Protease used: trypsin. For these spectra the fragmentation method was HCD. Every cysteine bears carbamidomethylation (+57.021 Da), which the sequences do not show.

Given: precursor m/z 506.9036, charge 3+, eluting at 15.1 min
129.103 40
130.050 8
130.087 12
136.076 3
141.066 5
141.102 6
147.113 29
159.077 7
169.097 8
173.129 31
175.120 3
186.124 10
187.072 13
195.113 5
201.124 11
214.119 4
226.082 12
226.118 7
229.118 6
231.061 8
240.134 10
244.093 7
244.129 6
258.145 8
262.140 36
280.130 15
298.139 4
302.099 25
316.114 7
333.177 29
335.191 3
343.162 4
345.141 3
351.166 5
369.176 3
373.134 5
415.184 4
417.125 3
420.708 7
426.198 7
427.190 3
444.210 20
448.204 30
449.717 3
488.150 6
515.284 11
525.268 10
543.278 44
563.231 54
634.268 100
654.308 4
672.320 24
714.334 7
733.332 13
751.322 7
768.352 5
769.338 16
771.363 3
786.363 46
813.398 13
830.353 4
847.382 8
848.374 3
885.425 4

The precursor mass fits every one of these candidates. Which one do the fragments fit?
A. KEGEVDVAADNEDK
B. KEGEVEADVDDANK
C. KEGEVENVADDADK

Candidate C. Count the b and y ions that match: 5 for A, 6 for B and 14 for C.

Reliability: 0.99
Marked peaks:
y6 634.27
y5 563.23
b7 786.36
b5 543.28
y1-H2O 129.10
y2 262.14
y4 448.20
y3 333.18
y1 147.11
internal-ADD 302.10
b6 672.32
b4 444.21
b7-NH3 769.34
internal-EG 187.07
y7 733.33
internal-EN-H2O 226.08
y1-NH3 130.09
a5 515.28
internal-EV-CO 201.12
b5-H2O 525.27
internal-NV-CO 186.12
b2-H2O 240.13
y8 847.38
b2 258.15
internal-DD 231.06
internal-EN 244.09
b4-H2O 426.20
internal-EG-CO 159.08
internal-EGE 316.11
internal-EV 229.12
y2-H2O 244.13
b7-H2O 768.35
internal-ADDA 373.13
y8-H2O 2+ 415.18
y8-NH3 830.35
internal-NV 214.12
b3-NH3 298.14
b8 885.43
internal-VEN 343.16
b6-H2O 654.31
internal-DDAD 417.13